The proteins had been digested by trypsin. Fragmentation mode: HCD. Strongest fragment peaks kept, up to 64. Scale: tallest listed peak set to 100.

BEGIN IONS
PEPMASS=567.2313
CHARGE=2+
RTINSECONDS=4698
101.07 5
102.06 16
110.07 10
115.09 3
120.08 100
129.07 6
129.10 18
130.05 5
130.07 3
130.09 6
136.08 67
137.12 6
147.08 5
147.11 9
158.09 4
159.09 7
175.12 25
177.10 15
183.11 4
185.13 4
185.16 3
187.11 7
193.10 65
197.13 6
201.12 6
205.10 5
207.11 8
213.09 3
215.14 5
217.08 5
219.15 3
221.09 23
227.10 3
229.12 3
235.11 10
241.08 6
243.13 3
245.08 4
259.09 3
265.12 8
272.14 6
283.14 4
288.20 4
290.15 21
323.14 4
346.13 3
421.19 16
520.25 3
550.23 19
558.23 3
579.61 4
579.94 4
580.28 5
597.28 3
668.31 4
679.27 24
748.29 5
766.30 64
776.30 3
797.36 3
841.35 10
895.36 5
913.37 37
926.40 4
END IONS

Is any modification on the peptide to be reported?
Yes, as follows: deamidation on N8.

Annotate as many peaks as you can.
175.12,y1 +R
290.15,y2 +N(+0.98)
421.19,y3 +M
550.23,y4 +E
679.27,y5 +E
766.30,y6 +S
913.37,y7 +F
221.09,b2 +GY
158.09,y1-NH3
272.14,y2-H2O
748.29,y6-H2O
895.36,y7-H2O
193.10,a2
558.23,precursor-H2O^2
207.11,FS-CO internal
217.08,SE internal
235.11,FS internal
241.08,EE-H2O internal
259.09,EE internal
346.13,SEE internal
102.06,imm(E)
120.08,imm(F)
136.08,imm(Y)

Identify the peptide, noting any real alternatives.
#1 GYFSEEMN(+0.98)R, probability 99%

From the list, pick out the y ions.
y1, y2, y3, y4, y5, y6 and y7.

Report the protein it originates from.
Plectin (PLEC, Q15149), residues 3629 to 3637.

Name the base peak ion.
m/z 120.08, ion imm(F), the immonium ion of phenylalanine.

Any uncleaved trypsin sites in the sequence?
Missed cleavages: none.